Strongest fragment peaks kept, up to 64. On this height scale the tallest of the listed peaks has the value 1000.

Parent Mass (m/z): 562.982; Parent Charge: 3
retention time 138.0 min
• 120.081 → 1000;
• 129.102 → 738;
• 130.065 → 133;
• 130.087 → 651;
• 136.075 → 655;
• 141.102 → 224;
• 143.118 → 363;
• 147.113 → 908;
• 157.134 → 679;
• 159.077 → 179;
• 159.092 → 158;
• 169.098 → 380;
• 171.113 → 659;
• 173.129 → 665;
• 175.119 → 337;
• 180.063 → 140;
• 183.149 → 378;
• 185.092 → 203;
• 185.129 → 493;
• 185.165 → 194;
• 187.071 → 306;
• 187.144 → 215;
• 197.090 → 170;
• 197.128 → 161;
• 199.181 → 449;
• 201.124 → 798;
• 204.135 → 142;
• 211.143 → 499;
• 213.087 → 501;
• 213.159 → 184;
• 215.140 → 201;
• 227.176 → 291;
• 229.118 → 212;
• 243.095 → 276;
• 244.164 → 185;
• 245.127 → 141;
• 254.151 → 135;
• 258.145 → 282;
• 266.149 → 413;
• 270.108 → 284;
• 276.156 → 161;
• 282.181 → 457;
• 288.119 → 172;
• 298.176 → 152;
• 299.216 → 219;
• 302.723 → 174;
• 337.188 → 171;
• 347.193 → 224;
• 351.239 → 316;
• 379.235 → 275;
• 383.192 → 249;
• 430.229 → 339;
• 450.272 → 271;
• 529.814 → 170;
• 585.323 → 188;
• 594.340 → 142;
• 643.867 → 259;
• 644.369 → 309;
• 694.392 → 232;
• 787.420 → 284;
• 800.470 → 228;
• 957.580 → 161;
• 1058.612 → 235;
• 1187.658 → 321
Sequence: LGETVETLDRLLAEK, 99%
Mods: none; Formula: C73H127N19O26; Matched intensity: 34%; Bond coverage: 10 of 14; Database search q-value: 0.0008; Precursor neutral mass: 1685.924 Da; Stretches of unproven order: L8-L12
Peak labels:
- 129.102: y1-H2O
- 130.087: y1-NH3
- 143.118: a2
- 147.113: y1
- 171.113: b2
- 258.145: y2-H2O
- 270.108: internal-GET-H2O
- 276.156: y2
- 288.119: internal-GET
- 347.193: y3
- 383.192: b4-H2O
- 529.814: y9++
- 585.323: y10-H2O++
- 594.340: y10++
- 643.867: y11++
- 644.369: y11++ M+1
- 694.392: y12++
- 787.420: y14++
- 957.580: y8
- 1058.612: y9
- 1187.658: y10

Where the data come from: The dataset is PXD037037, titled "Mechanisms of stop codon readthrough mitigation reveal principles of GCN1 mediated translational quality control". Species listed for the study: Caenorhabditis elegans and Homo sapiens. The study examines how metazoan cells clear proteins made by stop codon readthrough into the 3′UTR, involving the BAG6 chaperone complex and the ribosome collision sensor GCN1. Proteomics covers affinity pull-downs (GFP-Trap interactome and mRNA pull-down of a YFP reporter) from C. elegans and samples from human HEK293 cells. Proteolysis: trypsin. The instrument was Q Exactive HF, and the fragmentation method was HCD.